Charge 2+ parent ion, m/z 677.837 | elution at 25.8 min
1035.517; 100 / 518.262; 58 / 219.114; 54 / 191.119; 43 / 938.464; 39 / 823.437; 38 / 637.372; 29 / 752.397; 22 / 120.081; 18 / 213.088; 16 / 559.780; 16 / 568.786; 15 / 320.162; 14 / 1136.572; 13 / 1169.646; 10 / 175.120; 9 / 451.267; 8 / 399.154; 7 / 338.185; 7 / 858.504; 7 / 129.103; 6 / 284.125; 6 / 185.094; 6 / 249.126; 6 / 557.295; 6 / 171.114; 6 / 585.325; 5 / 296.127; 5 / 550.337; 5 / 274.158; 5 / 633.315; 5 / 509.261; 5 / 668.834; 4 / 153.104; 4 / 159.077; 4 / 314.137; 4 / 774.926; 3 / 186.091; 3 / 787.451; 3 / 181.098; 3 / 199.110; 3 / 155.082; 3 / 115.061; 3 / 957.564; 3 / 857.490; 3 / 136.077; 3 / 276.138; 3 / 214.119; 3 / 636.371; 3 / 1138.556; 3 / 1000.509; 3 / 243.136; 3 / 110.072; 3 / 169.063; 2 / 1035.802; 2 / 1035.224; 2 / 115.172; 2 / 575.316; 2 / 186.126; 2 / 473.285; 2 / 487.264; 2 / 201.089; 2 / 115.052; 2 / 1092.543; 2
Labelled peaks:
m/z 175.120: y1
m/z 338.185: y2
m/z 451.267: y3
m/z 550.337: y4
m/z 637.372: y5
m/z 752.397: y6
m/z 823.437: y7
m/z 938.464: y8
m/z 1035.517: y9
m/z 518.262: y9++
m/z 1136.572: y10
m/z 568.786: y10++
m/z 219.114: b2
m/z 320.162: b3
m/z 509.261: y9-H2O++
m/z 559.780: y10-H2O++
m/z 633.315: y11-H2O++
m/z 191.119: a2
m/z 668.834: prec-H2O++
m/z 171.114: internal TP-CO
m/z 181.098: internal TP-H2O
m/z 185.094: internal PD-CO
m/z 199.110: internal TP
m/z 213.088: internal PD
m/z 249.126: internal FT
m/z 284.125: internal PDA
m/z 296.127: internal TPD-H2O
m/z 314.137: internal TPD
m/z 399.154: internal PDAD
m/z 120.081: Imm-F
m/z 136.077: Imm-Y
Match: AFTPDADSVIYR
Confidence: 0.99
Modified residues: none
Formula: C61H91N15O20
Theoretical neutral mass: 1353.6565 Da
Explained intensity: 83%
Observed mass: 1353.659 Da

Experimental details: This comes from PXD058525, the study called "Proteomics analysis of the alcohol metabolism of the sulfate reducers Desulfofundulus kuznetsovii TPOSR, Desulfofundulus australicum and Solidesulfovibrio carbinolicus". The sample: material: cells; genotype: wild type; treatment: electron donor: ethanol; dose: 20 mM; medium: sulfate basal medium with cobalt and vitamin B12; time: mid-exponential phase. Digestion protease: trypsin. The instrument was Orbitrap Exploris 480, and the fragmentation method was HCD.